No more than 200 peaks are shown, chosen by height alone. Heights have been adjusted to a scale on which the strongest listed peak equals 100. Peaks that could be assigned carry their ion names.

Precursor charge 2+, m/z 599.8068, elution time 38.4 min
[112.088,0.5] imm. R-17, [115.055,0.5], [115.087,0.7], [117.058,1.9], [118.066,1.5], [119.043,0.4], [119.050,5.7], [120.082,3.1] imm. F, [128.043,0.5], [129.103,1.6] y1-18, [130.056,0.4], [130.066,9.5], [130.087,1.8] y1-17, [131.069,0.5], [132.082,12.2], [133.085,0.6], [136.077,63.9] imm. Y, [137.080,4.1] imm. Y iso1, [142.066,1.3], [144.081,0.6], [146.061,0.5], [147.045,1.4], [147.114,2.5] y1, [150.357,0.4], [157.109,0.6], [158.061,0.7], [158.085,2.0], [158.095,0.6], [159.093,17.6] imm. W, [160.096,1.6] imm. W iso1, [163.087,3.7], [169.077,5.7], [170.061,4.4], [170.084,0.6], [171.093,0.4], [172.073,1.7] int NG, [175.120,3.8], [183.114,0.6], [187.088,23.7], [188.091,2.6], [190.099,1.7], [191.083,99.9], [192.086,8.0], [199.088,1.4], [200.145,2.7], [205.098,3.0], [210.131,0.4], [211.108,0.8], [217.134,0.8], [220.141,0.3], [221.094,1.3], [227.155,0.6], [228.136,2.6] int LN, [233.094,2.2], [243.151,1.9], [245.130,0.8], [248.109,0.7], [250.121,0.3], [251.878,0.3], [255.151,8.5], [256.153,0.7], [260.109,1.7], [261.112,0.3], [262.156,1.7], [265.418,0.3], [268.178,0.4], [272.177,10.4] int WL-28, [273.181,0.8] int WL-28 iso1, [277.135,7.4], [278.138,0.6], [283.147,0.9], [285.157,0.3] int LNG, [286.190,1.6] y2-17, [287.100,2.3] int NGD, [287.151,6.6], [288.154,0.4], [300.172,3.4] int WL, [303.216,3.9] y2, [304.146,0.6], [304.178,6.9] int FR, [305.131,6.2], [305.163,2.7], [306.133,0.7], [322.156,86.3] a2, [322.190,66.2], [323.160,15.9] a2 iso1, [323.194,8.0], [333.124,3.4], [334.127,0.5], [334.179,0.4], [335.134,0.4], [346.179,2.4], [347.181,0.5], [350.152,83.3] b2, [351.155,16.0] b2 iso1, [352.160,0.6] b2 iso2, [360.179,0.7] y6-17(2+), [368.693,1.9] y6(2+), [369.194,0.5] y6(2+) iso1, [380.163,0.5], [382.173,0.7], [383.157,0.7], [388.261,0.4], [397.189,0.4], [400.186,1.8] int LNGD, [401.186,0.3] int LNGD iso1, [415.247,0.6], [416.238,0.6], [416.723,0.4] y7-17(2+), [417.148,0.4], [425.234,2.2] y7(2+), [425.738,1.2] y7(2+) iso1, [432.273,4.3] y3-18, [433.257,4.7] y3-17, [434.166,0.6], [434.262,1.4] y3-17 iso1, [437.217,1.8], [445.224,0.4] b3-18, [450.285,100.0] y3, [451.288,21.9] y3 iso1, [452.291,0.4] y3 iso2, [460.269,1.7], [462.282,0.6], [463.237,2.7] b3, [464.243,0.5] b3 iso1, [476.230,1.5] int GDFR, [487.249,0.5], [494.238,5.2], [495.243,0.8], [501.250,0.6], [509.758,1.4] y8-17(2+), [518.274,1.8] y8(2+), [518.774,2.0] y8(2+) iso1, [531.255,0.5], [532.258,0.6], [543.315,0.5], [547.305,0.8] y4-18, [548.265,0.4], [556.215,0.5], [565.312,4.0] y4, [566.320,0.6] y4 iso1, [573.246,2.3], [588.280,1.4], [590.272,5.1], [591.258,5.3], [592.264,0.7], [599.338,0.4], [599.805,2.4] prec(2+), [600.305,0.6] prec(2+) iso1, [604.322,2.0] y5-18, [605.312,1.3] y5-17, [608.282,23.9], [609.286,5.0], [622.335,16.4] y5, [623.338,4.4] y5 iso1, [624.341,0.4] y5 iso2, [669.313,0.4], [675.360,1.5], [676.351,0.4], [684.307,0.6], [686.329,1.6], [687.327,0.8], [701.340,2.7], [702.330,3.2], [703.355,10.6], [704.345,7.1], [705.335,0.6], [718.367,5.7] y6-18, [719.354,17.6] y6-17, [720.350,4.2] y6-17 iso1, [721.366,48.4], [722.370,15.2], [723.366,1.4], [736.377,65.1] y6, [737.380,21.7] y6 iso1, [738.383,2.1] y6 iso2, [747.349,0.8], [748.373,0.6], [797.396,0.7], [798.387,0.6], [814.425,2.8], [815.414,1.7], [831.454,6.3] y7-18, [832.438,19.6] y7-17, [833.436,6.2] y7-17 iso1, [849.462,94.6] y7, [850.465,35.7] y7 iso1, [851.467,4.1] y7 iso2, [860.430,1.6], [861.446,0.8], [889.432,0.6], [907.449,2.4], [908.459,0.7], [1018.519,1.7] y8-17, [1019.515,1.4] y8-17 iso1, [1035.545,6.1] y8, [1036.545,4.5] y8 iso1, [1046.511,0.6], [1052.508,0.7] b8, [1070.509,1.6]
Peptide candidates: {"YWLNGDFRK": 0.99}
Mods: none; Precursor error: +5.0 ppm; Share of listed intensity explained: 62%; Protein: Hepatitis A virus cellular receptor 2 (HAVCR2, Q8TDQ0); Residues the ladder does not order: none

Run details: Source organism: Homo sapiens. The proteins underwent trypsin digestion. The peptide ions were fragmented by HCD.